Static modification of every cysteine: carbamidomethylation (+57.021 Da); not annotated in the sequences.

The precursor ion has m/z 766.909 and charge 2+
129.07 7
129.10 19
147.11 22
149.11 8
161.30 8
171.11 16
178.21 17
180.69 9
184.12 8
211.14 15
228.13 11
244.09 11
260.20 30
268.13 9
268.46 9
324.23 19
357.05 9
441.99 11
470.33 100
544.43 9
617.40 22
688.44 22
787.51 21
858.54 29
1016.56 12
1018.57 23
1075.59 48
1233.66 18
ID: LGEGTGCAVAFPILK
Posterior probability: 99%
Modified residues: only the fixed ones | Molecular formula: C69H113N17O20S | Intensity explained: 77% | Backbone bonds with an ion: 11 of 14 | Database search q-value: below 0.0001 | Protein: Nicotinate-nucleotide--dimethylbenzimidazole phosphoribosyltransferase (cobT, A5FNU1) | Residues: 525-539 | Taxon: Flavobacterium johnsoniae
Fragment annotation: [(470.33, "y4"), (1075.59, "y10"), (260.20, "y2"), (858.54, "y8"), (1018.57, "y9"), (688.44, "y6"), (147.11, "y1"), (617.40, "y5"), (787.51, "y7"), (129.10, "y1-H2O"), (324.23, "int PIL"), (1233.66, "y12"), (171.11, "b2"), (211.14, "int PI"), (244.09, "int GEG")]

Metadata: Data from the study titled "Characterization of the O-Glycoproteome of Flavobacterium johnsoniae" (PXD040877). Material from Flavobacterium johnsoniae UW101 was analysed. Recorded for this sample: strain: UW101; extract: SDS-PAGE gel bands, trypsin digest. Protein cleavage by trypsin. Instrument for these spectra: Orbitrap Fusion Lumos.